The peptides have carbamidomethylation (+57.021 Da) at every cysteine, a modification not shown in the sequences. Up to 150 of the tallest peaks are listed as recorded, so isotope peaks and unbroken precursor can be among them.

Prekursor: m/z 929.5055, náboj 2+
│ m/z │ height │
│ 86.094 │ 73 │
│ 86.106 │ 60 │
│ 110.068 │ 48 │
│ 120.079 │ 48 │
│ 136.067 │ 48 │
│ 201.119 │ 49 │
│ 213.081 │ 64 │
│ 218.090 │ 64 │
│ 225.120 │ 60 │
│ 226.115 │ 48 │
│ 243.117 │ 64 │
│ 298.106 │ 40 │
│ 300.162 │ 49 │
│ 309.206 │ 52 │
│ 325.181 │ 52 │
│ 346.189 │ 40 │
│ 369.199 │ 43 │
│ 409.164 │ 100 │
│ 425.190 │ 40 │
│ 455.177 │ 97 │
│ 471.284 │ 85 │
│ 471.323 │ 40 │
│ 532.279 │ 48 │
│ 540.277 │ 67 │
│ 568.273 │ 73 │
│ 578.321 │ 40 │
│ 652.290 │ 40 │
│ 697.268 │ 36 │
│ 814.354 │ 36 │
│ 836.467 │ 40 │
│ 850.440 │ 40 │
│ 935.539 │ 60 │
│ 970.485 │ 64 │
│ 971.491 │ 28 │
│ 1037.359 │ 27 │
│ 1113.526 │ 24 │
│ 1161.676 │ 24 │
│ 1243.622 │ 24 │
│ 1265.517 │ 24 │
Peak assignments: 86.094 imm L/I; 110.068 imm H; 225.120 b2+; 455.177 b4+; 471.284 y4+; 836.467 y7+; 935.539 y8+; 1161.676 y10+
ID: [Gln->pyro-Glu]-QLDDLELIVIDHPQVK
P(correct): 90%
Other contenders: nothing close
Modifications: cyclisation to pyroglutamate on the N-terminus | Precursor mass error: +4.3 ppm | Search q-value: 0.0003 | Precursor neutral mass: 1856.996 Da | Residues the ladder does not order: Q1-L2, L5-E6, I10-H12, P13-K16

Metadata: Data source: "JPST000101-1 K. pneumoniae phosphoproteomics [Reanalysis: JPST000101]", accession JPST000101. Sample organism: Klebsiella pneumoniae. Bacterial proteins digested, phosphopeptides enriched, analysed by LC-MS/MS on a TripleTOF 5600. Sample conditions: extract: phosphopeptide enrichment. Protein cleavage by trypsin. Instrument = TripleTOF 5600.